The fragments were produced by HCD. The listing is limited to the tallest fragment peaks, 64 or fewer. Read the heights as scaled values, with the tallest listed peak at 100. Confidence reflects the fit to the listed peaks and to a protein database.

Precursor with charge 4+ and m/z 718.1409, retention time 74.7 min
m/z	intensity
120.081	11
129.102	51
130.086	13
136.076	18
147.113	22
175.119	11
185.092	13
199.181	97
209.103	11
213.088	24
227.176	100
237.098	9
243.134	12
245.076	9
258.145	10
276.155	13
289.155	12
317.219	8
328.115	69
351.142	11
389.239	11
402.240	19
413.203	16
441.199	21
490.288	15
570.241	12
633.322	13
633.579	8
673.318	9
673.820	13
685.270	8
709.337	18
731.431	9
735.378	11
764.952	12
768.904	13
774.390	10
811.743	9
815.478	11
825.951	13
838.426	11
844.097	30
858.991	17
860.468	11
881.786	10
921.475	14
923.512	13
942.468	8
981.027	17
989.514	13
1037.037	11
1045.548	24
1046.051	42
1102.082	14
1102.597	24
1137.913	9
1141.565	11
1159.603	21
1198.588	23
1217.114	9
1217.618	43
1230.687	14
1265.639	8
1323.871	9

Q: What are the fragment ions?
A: y1 +K at 147.11; y2 +E at 276.16; y3 +L at 389.24; y4 +T at 490.29; y6 +QL at 731.43; y7 +E at 860.47; y8 +E at 989.51; y9 +I at 1102.60; y10 +K at 1230.69; y13++ +GLK at 764.95; y14++ +T at 815.48; y15++ +S at 858.99; y16++ +E at 923.51; y17++ +D at 981.03; y18++ +E at 1045.55; y19++ +I at 1102.08; y20++ +D at 1159.60; y21++ +D at 1217.11; y21+++ at 811.74; y22++ +P at 1265.64; y22+++ at 844.10; y22++++ at 633.32; y23+++ +L at 881.79; b2 +IL at 227.18; y1-H2O at 129.10; y1-NH3 at 130.09; y2-H2O at 258.15; y18-NH3++ at 1037.04; a2 at 199.18; PD-CO internal at 185.09; PD internal at 213.09; IE internal at 243.13; ED internal at 245.08; PDD internal at 328.12; LPDD internal at 441.20; PDDIE internal at 570.24; PDDIED internal at 685.27; y22++++ isotope at 633.58; y18++ isotope at 1046.05

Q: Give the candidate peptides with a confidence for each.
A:
#1 ILLPDDIEDESTGLKKIEEQLTLEK	99%